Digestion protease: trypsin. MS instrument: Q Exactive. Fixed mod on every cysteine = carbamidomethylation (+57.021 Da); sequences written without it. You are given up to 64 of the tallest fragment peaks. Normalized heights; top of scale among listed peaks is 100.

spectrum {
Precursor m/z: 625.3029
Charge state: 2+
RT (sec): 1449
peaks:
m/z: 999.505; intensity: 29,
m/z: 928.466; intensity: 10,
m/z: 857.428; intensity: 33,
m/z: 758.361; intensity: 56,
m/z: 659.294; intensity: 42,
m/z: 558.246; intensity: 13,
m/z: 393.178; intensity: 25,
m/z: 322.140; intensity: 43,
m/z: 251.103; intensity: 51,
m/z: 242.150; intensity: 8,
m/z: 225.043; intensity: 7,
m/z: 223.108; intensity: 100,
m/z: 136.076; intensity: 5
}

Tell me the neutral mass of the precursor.
1248.591 Da, from (m/z − 1.00728) × 2.

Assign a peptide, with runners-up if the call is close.
1. SYAAVVTNCHK (99%)

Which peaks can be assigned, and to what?
223.108: a2+
758.361: y6+
251.103: b2+
322.140: b3+
659.294: y5+
857.428: y7+
999.505: y9+
393.178: b4+
558.246: y4+
928.466: y8+
242.150: int. AAV
136.076: Y immonium

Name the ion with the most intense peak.
m/z 223.108 is a2+: the first 2 residues (SY), charge 1+, minus CO.

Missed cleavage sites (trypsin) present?
No missed cleavages.